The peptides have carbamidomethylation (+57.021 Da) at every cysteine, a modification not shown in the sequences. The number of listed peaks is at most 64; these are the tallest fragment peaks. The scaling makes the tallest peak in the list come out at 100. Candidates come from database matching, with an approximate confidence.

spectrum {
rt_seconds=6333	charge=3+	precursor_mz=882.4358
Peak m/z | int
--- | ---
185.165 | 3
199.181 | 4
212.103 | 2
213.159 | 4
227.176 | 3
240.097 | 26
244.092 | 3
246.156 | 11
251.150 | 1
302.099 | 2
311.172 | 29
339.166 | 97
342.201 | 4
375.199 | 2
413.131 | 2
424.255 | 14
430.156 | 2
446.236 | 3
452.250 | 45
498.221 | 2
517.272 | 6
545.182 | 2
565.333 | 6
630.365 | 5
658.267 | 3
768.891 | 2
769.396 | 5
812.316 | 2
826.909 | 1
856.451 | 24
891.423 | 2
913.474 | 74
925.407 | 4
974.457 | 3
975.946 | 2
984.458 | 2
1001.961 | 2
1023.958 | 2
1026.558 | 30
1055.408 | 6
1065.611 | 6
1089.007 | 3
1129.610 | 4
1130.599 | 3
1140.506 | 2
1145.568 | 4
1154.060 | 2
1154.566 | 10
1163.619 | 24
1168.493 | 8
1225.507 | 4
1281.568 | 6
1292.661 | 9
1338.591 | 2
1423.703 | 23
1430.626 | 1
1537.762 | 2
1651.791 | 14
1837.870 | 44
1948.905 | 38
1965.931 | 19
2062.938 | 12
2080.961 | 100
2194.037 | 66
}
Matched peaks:
246.156 → y2 +AR
375.199 → y3 +E
446.236 → y4 +A
517.272 → y5 +A
856.451 → y8 +PEL
913.474 → y9 +G
1026.558 → y10 +L
1163.619 → y11 +H
1292.661 → y12 +E
1423.703 → y13 +M
768.891 → y14++ +I
1837.870 → y17 +GED
1965.931 → y18 +Q
2080.961 → y19 +D
2194.037 → y20 +L
1154.060 → y21++ +L
240.097 → b2 +[-17.0265]-QQ
339.166 → b3 +V
452.250 → b4 +L
565.333 → b5 +L
1948.905 → y18-NH3
974.457 → y18-H2O++
2062.938 → y19-H2O
1089.007 → y20-NH3++
212.103 → a2
311.172 → a3
424.255 → a4
185.165 → VL-CO internal
199.181 → LL-CO internal
213.159 → VL internal
227.176 → LL internal
244.092 → DQ internal
251.150 → HL internal
302.099 → GED internal
342.201 → LLD internal
430.156 → DQGE internal
Match: [-17.0265]-QQVLLDQGEDIMEHLGPELAAEAR
Probability correct: 0.99
Elemental formula: C113H181N31O40S
Monoisotopic mass: 2644.2803 Da
Intensity explained: 87%
Bonds covered: 17 of 23
Source protein: HECT-type E3 ubiquitin transferase (SMACR_06263, A0A8S8ZDN5)
Residues: 2981-3004
Protein's organism: Sordaria macrospora
Neutral mass: 2644.286 Da

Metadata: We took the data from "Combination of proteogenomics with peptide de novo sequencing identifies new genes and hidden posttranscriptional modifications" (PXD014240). Source species: Sordaria macrospora. Sample details: strain: R19027 (wild type); genotype: wild type; genome: PRJNA391581; material: mycelium; time: 7 days; medium: BMM liquid medium; method: trypsin digestion, pH 8. Digestion enzyme: trypsin.